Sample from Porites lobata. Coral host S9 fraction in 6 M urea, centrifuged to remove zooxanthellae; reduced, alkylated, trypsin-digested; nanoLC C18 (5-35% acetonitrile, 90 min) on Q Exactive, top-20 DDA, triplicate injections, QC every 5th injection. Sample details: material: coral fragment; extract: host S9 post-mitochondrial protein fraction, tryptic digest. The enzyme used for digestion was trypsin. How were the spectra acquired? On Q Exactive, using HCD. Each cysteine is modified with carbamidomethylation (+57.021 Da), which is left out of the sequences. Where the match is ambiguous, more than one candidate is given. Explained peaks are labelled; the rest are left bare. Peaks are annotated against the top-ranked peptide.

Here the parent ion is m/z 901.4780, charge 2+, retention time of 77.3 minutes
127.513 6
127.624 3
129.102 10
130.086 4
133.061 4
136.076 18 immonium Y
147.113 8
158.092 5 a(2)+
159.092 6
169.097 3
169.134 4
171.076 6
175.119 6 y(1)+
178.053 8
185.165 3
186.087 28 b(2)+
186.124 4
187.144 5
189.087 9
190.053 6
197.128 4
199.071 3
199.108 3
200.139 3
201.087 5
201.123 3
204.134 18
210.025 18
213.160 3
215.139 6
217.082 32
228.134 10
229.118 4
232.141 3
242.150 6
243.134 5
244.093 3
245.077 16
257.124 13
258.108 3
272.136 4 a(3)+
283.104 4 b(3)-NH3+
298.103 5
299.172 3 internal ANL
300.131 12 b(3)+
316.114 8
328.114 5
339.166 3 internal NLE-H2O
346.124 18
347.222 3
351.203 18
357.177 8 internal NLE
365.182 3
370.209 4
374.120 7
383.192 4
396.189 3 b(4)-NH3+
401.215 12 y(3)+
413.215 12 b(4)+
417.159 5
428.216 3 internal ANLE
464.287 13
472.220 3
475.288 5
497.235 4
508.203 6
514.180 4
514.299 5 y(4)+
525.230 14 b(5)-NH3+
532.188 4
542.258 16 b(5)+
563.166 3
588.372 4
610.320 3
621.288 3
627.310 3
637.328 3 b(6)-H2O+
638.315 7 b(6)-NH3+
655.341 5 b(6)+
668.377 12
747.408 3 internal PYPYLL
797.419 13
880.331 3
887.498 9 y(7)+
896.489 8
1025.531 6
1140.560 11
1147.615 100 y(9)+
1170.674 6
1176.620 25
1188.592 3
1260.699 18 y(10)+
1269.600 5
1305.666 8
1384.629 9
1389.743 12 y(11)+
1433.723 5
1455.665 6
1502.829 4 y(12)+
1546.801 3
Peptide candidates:
1. NANLEIPYPYLLPER (confidence 0.99)
Mods: none | Elemental formula: C84H128N20O24 | Calculated monoisotopic mass: 1800.9410 Da | Intensity explained: 39% | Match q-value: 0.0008 | Source protein: Lipoxygenase (PLOB_00042048, A0ABN8PFT6) | Residues: 713-727 | Order not fixed by the main ion series: N1-A2, P7-Y8, P9-L11, P13-E14